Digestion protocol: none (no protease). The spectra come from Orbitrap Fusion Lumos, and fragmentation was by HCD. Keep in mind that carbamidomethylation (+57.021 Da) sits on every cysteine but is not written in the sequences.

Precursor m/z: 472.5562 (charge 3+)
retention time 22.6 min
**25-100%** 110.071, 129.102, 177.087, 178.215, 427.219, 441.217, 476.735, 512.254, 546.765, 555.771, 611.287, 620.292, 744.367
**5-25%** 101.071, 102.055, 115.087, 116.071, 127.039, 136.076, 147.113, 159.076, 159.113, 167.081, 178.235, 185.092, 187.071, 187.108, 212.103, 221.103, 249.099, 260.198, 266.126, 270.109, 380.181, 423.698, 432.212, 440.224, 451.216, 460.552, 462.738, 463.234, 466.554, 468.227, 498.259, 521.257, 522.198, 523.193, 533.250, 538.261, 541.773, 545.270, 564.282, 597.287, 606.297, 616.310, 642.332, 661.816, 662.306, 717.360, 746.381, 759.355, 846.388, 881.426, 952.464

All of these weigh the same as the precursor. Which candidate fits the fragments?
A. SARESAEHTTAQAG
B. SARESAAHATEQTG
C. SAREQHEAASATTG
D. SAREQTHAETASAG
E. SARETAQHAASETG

Option E. Matched ions (b and y): 2 for A, 6 for B, 3 for C, 3 for D and 12 for E.

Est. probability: 99%
Peak labels: b10^2 (512.254), b9^2 (476.735), b11-H2O^2 (546.765), b8^2 (441.217), immonium H (110.071), b7 (744.367), b11^2 (555.771), b12-H2O^2 (611.287), b12^2 (620.292), y2 (177.087), b2 (159.076), immonium E (102.055), precursor-H2O^3 (466.554), b13-NH3^2 (662.306), b6 (616.310), b8 (881.426), immonium Q (101.071), b5 (545.270), b13-H2O^2 (661.816), b9-NH3^2 (468.227), b9 (952.464), internal QH (266.126), b8-H2O^2 (432.212)